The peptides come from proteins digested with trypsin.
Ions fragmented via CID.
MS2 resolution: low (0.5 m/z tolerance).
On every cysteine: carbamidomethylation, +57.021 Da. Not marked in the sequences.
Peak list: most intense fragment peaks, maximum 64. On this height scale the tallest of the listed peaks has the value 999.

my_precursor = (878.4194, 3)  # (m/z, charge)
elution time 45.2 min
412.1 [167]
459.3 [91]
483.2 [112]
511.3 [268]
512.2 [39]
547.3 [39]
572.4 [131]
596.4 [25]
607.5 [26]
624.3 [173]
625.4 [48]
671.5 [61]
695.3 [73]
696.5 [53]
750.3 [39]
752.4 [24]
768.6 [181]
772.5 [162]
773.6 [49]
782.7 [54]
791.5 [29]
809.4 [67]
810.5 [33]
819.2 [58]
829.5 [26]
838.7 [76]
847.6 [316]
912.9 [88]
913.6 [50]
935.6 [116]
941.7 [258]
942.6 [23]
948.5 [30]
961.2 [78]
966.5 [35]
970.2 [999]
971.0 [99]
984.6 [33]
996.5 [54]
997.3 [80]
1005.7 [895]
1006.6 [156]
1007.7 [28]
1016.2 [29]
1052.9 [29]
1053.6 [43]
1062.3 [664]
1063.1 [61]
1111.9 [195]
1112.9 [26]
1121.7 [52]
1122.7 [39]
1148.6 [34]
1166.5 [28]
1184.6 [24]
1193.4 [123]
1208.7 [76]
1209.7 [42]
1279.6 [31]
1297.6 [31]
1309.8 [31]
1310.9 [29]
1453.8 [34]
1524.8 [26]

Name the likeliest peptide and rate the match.
- [-17.0265]-QHYVLAGGMGTPSEEEPSRPSPAPR: very strong, 99%

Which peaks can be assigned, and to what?
547.3 → y10++
768.6 → y14++
847.6 → y16++
912.9 → y17++
941.7 → y18++
970.2 → y19++
1062.3 → y21++
1111.9 → y22++
1193.4 → y23++
412.1 → b3
511.3 → b4
695.3 → b6
752.4 → b7
809.4 → b8
483.2 → a4 or y9++
624.3 → y6 or b5
1005.7 → y20++ or b19++
512.2 → b4 M+1
810.5 → b8 M+1